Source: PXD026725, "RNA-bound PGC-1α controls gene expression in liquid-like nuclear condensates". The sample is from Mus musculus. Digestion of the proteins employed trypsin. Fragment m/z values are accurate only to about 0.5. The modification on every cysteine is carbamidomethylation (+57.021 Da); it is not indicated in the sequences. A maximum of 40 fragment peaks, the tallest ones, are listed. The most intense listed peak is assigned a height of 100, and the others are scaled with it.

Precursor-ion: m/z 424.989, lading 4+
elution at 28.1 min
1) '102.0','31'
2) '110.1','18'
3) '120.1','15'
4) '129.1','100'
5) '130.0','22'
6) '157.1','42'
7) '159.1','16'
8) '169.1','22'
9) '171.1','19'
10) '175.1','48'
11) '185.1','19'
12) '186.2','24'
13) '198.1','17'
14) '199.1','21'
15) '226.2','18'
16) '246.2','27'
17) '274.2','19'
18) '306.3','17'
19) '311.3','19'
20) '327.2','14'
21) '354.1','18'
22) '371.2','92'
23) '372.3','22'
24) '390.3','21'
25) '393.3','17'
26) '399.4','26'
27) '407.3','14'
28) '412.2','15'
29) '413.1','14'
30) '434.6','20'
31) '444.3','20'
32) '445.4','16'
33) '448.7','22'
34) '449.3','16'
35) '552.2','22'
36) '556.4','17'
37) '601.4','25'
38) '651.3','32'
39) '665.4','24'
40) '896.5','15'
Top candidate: KPLRNTSVVDSEPVR [99%]
Elemental formula: C72H125N23O24
Intensity explained: 39%
Cleavages seen: 6 of 14
Species: Mus musculus
Order not shown by the fragments: K1-P2, L3-S7, V9-E12
Fragment matches: 157.1 y1-H2O+ | 175.1 y1+ | 186.2 y3++ | 198.1 a2+ | 226.2 b2+ | 274.2 y2+ | 311.3 a3+ | 371.2 y3+ | 372.3 y3+ 13C | 390.3 b7-H2O++ | 399.4 b7++ | 448.7 b8++ | 896.5 b8+